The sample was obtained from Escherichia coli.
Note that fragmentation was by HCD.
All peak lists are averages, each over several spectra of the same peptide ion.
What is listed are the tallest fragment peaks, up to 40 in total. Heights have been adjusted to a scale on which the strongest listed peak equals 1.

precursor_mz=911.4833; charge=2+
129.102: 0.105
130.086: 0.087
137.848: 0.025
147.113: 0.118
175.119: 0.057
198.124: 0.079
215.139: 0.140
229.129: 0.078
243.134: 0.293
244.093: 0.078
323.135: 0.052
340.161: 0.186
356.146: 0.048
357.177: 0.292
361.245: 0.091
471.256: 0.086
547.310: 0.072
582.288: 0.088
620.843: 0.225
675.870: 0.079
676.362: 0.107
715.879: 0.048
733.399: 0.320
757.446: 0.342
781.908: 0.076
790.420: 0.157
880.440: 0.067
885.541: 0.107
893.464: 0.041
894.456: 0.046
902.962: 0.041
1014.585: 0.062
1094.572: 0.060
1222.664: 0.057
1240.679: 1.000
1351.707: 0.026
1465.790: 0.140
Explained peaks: y1 +K at 147.113 | y3 +TL at 361.245 | y5 +GE at 547.310 | y7 +PL at 757.446 | y8 +K at 885.541 | y9 +E at 1014.585 | y11 +PE at 1240.679 | y11++ at 620.843 | y13 +PQ at 1465.790 | y13++ at 733.399 | y14++ +N at 790.420 | b2 +IE at 243.134 | b3 +N at 357.177 | b5 +PQ at 582.288 | y1-H2O at 129.102 | y1-NH3 at 130.086 | y11-H2O at 1222.664 | y12-NH3 at 1351.707 | y12-H2O++ at 675.870 | y12-NH3++ at 676.362 | a2 at 215.139 | int(EN) at 244.093 | int(NPQ) at 340.161 | int(PEE) at 356.146
Sequence: IENPQPEEKPLGETLK
Assignment confidence: secure
Next best: -
Bonds covered: 9 of 15
Residues the ladder does not order: I1-E2, P4-Q5, P6-E7, P10-L11, G12-E13, T14-L15